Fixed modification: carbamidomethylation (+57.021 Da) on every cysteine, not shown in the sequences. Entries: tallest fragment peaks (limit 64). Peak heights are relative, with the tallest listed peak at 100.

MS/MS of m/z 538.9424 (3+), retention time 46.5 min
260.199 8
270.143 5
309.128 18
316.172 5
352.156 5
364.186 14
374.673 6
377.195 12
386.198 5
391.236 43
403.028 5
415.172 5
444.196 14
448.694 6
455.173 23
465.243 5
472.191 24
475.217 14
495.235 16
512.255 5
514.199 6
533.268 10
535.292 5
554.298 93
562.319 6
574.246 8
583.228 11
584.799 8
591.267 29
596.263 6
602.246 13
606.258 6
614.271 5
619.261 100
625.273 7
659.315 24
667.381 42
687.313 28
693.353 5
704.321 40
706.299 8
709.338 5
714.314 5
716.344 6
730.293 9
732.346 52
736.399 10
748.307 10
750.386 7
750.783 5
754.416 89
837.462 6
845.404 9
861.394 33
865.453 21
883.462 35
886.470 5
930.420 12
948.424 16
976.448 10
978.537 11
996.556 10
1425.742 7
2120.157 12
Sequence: GNHYFLESLYMLK, 99%
PTMs: none | Calculated mass: 1613.7912 Da | Error: +8.8 ppm | Cleavages seen: 9 of 12 | Residues the ladder does not order: G1-H3, L12-K13
Annotation: 260.199 (y2), 391.236 (y3), 554.298 (y4), 667.381 (y5), 754.416 (y6), 883.462 (y7), 996.556 (y8), 309.128 (b3), 472.191 (b4), 619.261 (b5), 732.346 (b6), 861.394 (b7), 948.424 (b8), 736.399 (y6-H2O), 865.453 (y7-H2O), 978.537 (y8-H2O), 1425.742 (y11-H2O), 455.173 (b4-NH3), 602.246 (b5-NH3), 930.420 (b8-H2O), 444.196 (a4), 591.267 (a5), 533.268 (parent-NH3+++), 364.186 (internal-SLY), 415.172 (internal-NHY)

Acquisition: In terms of species, the sample is from Flavobacterium johnsoniae. The proteins underwent trypsin digestion. Spectrometer: timsTOF Pro.